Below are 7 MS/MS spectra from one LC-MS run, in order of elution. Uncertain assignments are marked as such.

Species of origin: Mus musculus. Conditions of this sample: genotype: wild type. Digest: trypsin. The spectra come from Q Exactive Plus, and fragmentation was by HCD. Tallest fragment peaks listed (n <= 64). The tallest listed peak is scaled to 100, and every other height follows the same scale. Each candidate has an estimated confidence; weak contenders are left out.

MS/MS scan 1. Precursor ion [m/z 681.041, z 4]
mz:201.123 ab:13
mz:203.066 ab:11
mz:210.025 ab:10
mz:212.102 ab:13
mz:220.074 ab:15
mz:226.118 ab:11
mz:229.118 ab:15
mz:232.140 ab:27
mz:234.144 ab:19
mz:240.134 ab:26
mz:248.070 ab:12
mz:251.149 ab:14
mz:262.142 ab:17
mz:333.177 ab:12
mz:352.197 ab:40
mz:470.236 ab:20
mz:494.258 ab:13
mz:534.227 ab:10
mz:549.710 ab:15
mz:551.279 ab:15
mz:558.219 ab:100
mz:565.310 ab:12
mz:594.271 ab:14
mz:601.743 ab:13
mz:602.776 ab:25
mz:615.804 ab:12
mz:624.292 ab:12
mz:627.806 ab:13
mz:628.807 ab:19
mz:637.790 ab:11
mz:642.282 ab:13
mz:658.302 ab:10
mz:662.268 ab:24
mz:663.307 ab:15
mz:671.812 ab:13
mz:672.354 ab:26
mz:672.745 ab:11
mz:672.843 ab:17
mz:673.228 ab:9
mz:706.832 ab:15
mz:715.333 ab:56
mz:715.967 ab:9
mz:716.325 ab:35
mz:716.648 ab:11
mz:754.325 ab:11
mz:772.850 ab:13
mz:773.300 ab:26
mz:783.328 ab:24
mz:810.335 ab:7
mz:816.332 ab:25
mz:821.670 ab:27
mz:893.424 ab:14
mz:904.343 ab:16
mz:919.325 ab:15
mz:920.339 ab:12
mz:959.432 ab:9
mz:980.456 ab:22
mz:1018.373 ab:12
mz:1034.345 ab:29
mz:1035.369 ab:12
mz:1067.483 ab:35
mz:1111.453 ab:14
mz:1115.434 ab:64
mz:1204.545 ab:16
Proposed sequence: GSLDSDNDDEKDPQHSSNATHHADK via the M+1 peak
Probability correct: 0.95
Bond coverage: 14 of 24 | Source protein: Anion exchange protein (Slc4a4, E9Q8N8) | Species: Mus musculus
Explained peaks: b3-18 at 240.134; y2 at 262.142; y3 at 333.177; y4 at 470.236; y11-17^2+ at 594.271; y11^2+ at 602.776; y12-17^2+ at 658.302; y13-17^2+ at 706.832; y13^2+ at 715.333; y19^3+ at 715.967; y20^3+ at 754.325; y14^2+ at 772.850; y21^3+ at 783.328; y22^3+ at 821.670; y8 at 893.424; b9 at 919.325; y9 at 980.456; y10 at 1067.483; y11 at 1204.545

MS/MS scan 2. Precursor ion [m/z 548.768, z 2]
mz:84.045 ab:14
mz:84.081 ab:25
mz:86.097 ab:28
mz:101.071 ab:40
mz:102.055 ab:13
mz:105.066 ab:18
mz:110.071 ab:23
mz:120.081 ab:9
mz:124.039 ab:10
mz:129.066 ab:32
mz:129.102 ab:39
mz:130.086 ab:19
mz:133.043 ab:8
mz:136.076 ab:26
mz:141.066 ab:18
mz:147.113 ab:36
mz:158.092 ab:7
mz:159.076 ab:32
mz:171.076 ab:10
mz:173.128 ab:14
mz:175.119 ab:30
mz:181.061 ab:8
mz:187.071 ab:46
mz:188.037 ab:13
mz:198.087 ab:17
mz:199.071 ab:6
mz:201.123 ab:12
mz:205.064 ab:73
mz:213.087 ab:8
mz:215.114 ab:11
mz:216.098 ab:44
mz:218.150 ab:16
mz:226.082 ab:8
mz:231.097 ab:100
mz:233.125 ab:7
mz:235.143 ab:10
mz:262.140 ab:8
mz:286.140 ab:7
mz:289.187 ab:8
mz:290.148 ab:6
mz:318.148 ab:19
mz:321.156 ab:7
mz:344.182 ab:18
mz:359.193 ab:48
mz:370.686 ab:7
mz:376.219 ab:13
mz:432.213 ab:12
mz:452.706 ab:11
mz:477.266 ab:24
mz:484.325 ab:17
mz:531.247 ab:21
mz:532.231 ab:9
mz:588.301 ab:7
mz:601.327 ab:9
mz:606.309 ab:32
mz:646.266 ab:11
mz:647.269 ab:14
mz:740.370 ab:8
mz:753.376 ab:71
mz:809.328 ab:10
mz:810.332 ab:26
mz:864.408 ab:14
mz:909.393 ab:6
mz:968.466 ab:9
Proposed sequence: GASQFETSAAK
Probability correct: 0.99
Bond coverage: 9 of 10
Explained peaks: immonium E-18 at 84.045; immonium K-17 at 84.081; a2 at 101.071; immonium E at 102.055; immonium F at 120.081; b2 at 129.066; y1-18 at 129.102; y1-17 at 130.086; y1 at 147.113; b3-18 at 198.087; y2-17 at 201.123; b3 at 216.098; y2 at 218.150; y3 at 289.187; y4-17 at 359.193; y4 at 376.219; y8-18^2+ at 432.213; y5 at 477.266; y6-18 at 588.301; y6 at 606.309; y7 at 753.376; y8-17 at 864.408; y9 at 968.466

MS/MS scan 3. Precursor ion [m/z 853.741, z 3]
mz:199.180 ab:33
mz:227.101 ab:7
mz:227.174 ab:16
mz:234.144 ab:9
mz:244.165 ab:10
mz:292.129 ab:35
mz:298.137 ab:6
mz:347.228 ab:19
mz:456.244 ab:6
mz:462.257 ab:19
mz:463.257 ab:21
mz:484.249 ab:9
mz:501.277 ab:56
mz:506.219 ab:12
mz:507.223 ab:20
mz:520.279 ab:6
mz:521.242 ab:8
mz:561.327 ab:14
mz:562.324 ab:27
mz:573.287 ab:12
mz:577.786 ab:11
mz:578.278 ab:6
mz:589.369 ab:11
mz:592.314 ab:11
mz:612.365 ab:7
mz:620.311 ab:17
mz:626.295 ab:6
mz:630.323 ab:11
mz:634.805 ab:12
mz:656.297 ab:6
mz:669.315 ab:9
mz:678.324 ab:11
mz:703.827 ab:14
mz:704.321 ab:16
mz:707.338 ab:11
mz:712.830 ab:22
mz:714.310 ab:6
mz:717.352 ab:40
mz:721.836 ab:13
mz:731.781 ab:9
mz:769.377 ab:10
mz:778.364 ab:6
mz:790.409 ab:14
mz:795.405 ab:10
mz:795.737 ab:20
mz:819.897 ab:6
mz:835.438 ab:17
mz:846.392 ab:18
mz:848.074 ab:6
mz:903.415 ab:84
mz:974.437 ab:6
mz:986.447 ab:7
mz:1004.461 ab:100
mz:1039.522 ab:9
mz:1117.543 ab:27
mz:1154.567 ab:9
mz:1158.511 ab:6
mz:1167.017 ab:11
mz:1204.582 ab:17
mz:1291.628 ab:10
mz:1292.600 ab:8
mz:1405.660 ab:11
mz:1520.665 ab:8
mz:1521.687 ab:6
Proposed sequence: IISSH[Carbamidomethyl]GC[Carbamidomethyl]KVDNSSLTGESEPQTR
Probability correct: 0.45
Other contenders: IISSHGC[Carbamidomethyl]K[Carbamidomethyl]VDNSSLTGESEPQTR, probability 0.25
Explained peaks, taking the likeliest candidate: a2 at 199.180; EP internal at 227.101; b2 at 227.174; y4-17 at 484.249; y4 at 501.277; b9^2+ at 520.279; b10^2+ at 577.786; b11-17^2+ at 626.295; y5 at 630.323; b11^2+ at 634.805; b12-18^2+ at 669.315; b12^2+ at 678.324; b13-18^2+ at 712.830; y6 at 717.352; b13^2+ at 721.836; b14-18^2+ at 769.377; b15-18^2+ at 819.897; y7 at 846.392; p-17^3+ at 848.074; y8 at 903.415; y18-17^2+ at 974.437; y9-18 at 986.447; y9 at 1004.461; b9 at 1039.522; y10 at 1117.543; b10 at 1154.567; y21-17^2+ at 1158.511; y21^2+ at 1167.017; y11 at 1204.582; y12 at 1291.628; y13 at 1405.660; y14 at 1520.665

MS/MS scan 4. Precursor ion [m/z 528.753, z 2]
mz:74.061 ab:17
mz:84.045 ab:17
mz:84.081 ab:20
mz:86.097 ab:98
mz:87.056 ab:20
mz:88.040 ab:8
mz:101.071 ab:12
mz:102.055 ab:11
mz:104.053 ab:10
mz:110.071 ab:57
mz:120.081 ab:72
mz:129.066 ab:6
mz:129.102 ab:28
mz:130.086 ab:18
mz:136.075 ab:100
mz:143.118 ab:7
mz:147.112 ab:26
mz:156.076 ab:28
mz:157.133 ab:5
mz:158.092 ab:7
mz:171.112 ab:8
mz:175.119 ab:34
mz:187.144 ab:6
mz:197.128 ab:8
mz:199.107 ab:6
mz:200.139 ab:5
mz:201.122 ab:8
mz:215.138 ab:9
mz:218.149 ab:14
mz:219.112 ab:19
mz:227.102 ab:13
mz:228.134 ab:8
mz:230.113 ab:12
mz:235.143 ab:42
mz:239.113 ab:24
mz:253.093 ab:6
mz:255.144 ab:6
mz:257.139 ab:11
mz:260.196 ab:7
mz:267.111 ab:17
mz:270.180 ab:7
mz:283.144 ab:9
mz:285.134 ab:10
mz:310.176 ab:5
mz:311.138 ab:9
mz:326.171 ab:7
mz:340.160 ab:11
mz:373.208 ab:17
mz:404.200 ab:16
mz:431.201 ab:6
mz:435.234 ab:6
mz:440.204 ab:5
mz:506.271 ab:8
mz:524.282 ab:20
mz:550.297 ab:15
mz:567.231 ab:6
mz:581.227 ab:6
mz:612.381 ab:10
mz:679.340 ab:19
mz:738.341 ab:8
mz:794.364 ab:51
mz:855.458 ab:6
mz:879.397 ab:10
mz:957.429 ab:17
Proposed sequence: VYDEFVER
Probability correct: 0.99
Bond coverage: 5 of 7 | Source protein: Aldehyde dehydrogenase, mitochondrial (Aldh2, P47738) | Species: Mus musculus
Explained peaks: immonium E-18 at 84.045; immonium D at 88.040; immonium E at 102.055; immonium F at 120.081; immonium Y at 136.075; y1-17 at 158.092; y1 at 175.119; a2 at 235.143; y4 at 550.297; y5 at 679.340; y6 at 794.364; y7 at 957.429

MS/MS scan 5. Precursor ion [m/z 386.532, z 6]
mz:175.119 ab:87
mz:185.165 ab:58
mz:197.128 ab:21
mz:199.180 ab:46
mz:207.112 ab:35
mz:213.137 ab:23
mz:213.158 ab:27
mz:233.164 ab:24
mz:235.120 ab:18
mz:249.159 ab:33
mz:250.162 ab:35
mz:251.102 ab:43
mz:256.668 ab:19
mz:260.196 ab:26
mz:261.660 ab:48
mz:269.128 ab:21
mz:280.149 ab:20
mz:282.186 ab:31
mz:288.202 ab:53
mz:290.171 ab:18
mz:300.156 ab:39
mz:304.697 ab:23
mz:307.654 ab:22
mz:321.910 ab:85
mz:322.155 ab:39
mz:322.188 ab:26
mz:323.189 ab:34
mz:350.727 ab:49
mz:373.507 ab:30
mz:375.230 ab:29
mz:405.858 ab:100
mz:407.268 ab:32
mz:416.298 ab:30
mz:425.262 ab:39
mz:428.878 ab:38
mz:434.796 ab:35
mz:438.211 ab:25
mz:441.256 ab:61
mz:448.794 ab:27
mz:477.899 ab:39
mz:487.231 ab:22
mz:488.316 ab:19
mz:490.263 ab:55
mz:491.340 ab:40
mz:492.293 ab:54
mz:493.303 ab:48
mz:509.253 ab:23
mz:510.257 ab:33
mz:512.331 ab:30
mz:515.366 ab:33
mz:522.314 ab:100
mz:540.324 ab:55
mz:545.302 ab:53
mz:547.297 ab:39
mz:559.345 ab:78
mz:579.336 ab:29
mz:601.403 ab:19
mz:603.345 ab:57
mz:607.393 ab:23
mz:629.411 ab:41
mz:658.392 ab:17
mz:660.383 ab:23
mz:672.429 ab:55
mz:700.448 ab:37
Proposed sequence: none found

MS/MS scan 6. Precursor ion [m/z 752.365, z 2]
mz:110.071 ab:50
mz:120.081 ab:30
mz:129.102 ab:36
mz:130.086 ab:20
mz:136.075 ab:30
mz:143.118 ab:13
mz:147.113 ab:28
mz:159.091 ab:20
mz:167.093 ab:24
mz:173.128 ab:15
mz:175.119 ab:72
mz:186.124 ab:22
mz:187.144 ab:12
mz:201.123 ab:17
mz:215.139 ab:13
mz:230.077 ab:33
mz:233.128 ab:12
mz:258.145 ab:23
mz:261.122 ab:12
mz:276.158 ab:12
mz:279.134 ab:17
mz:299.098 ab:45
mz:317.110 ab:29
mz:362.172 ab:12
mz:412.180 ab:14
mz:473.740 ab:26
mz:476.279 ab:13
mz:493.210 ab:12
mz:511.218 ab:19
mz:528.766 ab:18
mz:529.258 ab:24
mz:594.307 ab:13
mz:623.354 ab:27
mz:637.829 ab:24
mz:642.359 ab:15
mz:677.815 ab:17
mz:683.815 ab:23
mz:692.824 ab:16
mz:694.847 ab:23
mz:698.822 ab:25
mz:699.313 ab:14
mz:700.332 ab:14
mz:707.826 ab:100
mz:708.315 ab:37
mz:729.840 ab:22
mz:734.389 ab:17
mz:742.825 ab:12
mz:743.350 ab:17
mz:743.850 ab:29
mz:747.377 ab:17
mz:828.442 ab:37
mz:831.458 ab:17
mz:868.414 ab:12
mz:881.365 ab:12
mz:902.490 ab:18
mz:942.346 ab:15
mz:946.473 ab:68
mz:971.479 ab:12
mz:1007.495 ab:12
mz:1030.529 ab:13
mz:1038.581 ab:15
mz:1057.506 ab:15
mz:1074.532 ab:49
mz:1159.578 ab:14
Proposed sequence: DNSIQH[Carbamidomethyl]EFSLTR
Probability correct: 0.70
Explained peaks: immonium H at 110.071; immonium F at 120.081; SI-28 internal at 173.128; y1 at 175.119; LT-28 internal at 187.144; SI internal at 201.123; LT internal at 215.139; b2 at 230.077; b3-18 at 299.098; b3 at 317.110; b4-18 at 412.180; y7^2+ at 473.740; y4 at 476.279; y8-18^2+ at 528.766; y8-17^2+ at 529.258; y9^2+ at 594.307; y5 at 623.354; y10^2+ at 637.829; y11^2+ at 694.847; y6-18 at 734.389; p-18^2+ at 743.350; p-17^2+ at 743.850; b7 at 881.365; y7 at 946.473; y8-17 at 1057.506; y8 at 1074.532

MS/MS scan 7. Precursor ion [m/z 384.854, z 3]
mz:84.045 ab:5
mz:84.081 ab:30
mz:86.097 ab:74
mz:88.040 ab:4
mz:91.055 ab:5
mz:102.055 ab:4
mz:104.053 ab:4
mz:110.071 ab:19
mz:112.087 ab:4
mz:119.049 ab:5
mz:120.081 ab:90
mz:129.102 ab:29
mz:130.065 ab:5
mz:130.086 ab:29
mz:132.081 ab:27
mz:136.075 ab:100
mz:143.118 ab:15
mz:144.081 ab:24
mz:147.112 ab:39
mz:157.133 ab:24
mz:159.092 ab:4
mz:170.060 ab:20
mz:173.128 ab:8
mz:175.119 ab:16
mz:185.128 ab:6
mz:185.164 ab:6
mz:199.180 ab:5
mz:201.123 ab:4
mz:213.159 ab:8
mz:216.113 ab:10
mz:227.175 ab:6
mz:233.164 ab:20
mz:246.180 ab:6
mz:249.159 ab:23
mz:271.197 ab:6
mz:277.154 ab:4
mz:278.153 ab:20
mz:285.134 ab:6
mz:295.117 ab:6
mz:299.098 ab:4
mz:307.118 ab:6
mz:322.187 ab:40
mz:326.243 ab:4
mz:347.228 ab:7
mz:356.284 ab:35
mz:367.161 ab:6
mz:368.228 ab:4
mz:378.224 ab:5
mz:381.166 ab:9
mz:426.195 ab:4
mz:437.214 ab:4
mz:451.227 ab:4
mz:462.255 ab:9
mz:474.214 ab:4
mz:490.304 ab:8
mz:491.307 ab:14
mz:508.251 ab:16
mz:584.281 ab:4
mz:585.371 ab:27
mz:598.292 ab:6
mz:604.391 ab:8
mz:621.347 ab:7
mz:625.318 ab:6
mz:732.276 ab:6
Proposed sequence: [Carbamidomethyl]-WHFYDTVK
Probability correct: 0.55
Other contenders: WH[Carbamidomethyl]FYDTVK, probability 0.20
Explained peaks, taking the likeliest candidate: immonium K-17 at 84.081; immonium D at 88.040; immonium H at 110.071; immonium F at 120.081; y1-18 at 129.102; y1-17 at 130.086; immonium Y at 136.075; y1 at 147.112; immonium W at 159.092; a1 at 216.113; y2 at 246.180; y3 at 347.228; b2 at 381.166; y4 at 462.255; y5 at 625.318